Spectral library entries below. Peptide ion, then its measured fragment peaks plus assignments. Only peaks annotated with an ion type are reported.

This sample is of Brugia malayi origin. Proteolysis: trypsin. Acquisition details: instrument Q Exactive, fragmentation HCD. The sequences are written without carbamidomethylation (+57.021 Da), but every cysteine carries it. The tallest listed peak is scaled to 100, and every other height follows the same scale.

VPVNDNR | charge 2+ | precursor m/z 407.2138
112.087 14 imm R-NH3
157.108 5 y1-H2O
158.092 19 y1-NH3
169.133 81 a2
175.118 43 y1
186.122 5 internal-VN-CO
197.127 25 b2
214.117 5 internal-VN
272.134 30 y2-NH3
289.160 100 y2
311.169 5 internal-PVN
357.678 58 y6²⁺
404.187 7 y3
426.195 8 internal-PVND
501.203 9 y4-NH3
518.229 67 y4
600.273 5 y5-NH3
617.297 66 y5
714.348 33 y6
How sure: 99%

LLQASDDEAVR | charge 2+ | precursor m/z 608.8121
101.071 85 imm Q
102.055 16 imm E
143.117 14 internal-AV-CO
158.092 15 y1-NH3
171.112 11 internal-AV
172.107 11 internal-QA-CO
175.118 63 y1
183.076 13 internal-EA-H2O
199.180 81 a2
200.102 18 internal-QA
201.086 12 internal-EA
203.065 14 internal-SD
227.175 26 b2
242.148 20 internal-LQ
245.076 14 internal-DE
257.160 13 y2-NH3
274.186 12 y2
316.112 13 internal-DEA
318.091 18 internal-SDD
345.223 33 y3
355.232 24 b3
474.264 56 y4
486.721 60 y9-H2O²⁺
495.725 16 y9²⁺
589.290 38 y5
704.316 19 y6
791.349 76 y7
862.386 100 y8
973.424 23 y9-NH3
990.444 54 y9
How sure: 99%

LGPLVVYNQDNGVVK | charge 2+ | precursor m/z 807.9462
101.071 14 imm Q
129.102 30 y1-H2O
130.086 16 y1-NH3
136.076 50 imm Y
147.113 34 y1
228.171 17 y2-H2O
240.171 27 a3
246.181 29 y2
268.166 100 b3
271.140 15 internal-NGV
287.099 14 internal-DNG
310.213 32 internal-PLV
353.255 53 a4
367.234 29 internal-GPLV
381.249 28 b4
402.271 14 y4
452.323 42 a5
480.318 54 b5
516.314 25 y5
579.386 23 b6
631.339 14 y6
722.893 23 y13²⁺
723.394 25 y13²⁺ isotope
873.444 37 y8
1036.507 76 y9
1135.575 98 y10
1234.644 28 y11
How sure: 99%

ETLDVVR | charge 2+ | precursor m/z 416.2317
102.055 17 a1
112.087 8 imm R-NH3
158.092 27 y1-NH3
175.118 73 y1
203.102 11 a2
213.086 14 b2-H2O
231.097 11 b2
257.160 20 y2-NH3
274.186 42 y2
373.254 61 y3
441.197 14 b4-H2O
488.281 100 y4
601.365 42 y5
How sure: 99%